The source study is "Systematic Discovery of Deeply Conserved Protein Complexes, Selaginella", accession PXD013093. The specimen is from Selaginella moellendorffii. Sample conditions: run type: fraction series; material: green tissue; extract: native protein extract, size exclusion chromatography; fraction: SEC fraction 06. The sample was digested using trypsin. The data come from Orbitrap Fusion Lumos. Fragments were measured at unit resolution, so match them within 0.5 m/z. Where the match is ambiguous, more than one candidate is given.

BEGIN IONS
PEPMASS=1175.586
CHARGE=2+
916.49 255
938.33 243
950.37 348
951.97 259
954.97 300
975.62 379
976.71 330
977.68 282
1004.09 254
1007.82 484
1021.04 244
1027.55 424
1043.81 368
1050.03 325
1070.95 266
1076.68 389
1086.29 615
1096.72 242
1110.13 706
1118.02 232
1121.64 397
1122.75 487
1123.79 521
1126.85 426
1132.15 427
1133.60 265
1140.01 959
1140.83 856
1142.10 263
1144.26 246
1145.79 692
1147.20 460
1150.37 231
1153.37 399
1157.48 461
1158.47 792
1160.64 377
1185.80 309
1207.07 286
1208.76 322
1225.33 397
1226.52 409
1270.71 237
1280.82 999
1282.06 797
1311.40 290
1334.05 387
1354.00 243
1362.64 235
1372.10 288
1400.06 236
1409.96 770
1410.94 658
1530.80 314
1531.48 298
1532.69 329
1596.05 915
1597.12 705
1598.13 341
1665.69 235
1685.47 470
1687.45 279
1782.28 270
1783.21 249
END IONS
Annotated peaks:
1122.75 → y(10)
1280.82 → y(12)
1409.96 → y(13)
1596.05 → y(15)
1070.95 → b(10)
1410.94 → y(13) M+1
1597.12 → y(15) M+1
Possible peptides:
1. IINDISVSVESAEM[Oxidation]DTEGLIAK (90%)
Backbone bonds with an ion: 4 of 21; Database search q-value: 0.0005; Species: Selaginella moellendorffii; Neutral mass: 2349.157 Da; Residues the ladder does not order: I1-V7, S8-V9, S11-A12, E13-K22